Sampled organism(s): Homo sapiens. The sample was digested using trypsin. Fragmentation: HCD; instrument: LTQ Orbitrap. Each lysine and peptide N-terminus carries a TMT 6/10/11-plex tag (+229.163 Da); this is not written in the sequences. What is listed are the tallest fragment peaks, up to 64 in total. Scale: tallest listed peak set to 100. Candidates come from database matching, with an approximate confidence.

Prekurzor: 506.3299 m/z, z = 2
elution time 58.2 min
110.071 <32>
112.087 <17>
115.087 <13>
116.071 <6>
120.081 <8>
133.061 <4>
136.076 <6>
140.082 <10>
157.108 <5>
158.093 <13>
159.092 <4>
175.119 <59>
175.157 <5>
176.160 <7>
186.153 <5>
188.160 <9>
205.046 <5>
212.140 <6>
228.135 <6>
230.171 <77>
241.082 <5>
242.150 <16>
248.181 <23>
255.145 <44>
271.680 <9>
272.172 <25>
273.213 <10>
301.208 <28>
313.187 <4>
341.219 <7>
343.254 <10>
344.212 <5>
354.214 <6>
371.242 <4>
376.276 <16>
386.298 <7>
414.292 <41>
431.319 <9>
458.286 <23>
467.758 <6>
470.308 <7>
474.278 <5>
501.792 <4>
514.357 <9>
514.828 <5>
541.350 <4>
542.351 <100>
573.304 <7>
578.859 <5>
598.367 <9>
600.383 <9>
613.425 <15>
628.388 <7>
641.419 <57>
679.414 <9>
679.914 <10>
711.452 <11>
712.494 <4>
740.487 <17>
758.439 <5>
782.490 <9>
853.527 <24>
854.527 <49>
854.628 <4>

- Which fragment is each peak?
  y1 +R 175.119; y2 +P 272.172; y3 +V 371.242; y4 +V 470.308; y5 +Q 598.367; y6 +L 711.452; b1 +A 301.208; b2 +L 414.292; b3 +Q 542.351; b4 +V 641.419; b5 +V 740.487; y1-H2O 157.108; y1-NH3 158.093; y2-NH3 255.145; y3-NH3 354.214; a1 273.213; a2 386.298; a3 514.357; a4 613.425; a5 712.494; internal-QV 228.135; internal-LQ 242.150; internal-LQV 341.219; immonium R-NH3 112.087; tag ion 230.171

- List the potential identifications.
  #1 ALQVVPR: almost certain

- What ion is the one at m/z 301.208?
  The ion at m/z 301.208 is b1, corresponding to the first residue (A), charge 1+.

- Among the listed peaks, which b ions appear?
  b1, b2, b3, b4 and b5.

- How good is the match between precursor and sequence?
  Calculated m/z 506.3293 implies an error of +1.3 ppm.